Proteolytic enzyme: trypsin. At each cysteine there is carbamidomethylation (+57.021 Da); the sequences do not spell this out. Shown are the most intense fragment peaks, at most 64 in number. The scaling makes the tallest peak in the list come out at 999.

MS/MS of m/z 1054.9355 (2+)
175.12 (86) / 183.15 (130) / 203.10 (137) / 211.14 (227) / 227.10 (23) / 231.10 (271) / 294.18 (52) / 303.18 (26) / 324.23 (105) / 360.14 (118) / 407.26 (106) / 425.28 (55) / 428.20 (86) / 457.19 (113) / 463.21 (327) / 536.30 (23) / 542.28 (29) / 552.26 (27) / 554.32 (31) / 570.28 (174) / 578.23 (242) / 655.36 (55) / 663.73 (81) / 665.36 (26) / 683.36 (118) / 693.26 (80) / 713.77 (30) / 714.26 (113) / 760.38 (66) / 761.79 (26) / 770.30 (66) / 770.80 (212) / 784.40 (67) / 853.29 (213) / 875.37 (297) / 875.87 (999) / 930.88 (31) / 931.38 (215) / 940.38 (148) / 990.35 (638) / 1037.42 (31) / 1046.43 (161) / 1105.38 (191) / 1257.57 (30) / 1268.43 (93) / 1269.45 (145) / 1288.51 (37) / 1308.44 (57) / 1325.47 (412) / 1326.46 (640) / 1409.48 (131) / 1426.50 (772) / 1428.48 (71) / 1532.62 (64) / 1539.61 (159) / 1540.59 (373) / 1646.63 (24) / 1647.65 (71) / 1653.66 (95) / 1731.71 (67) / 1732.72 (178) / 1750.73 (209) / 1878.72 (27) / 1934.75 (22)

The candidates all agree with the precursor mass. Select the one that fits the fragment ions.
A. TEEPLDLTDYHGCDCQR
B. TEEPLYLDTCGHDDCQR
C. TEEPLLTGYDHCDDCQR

The answer is C. Looking at matched b and y ions, we get 13 for A, 14 for B and 22 for C.

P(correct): 99%
Peak identities: 1426.50 is y11; 990.35 is y7; 1325.47 is y10; 463.21 is y3; 875.37 is y14^2; 231.10 is b2; 578.23 is y4; 211.14 is int. PL; 931.38 is y15-NH3^2; 853.29 is y6; 1105.38 is y8; 1732.72 is y14-NH3; 570.28 is b5; 1046.43 is p-NH3^2; 1539.61 is y12; 203.10 is a2; 1409.48 is y11-NH3; 183.15 is int. PL-CO; 683.36 is b6; 360.14 is b3; 457.19 is b4; 324.23 is int. PLL; 1268.43 is y9; 175.12 is y1; 693.26 is y5; 784.40 is b7; 1731.71 is y14-H2O; 770.30 is y12^2; 1308.44 is y10-NH3; 655.36 is a6; 425.28 is int. PLLT; 930.88 is y15-H2O^2; 713.77 is y11^2; 542.28 is a5; 552.26 is b5-H2O; 665.36 is b6-H2O; 303.18 is y2; 761.79 is y12-NH3^2; 227.10 is int. EP; 1934.75 is b16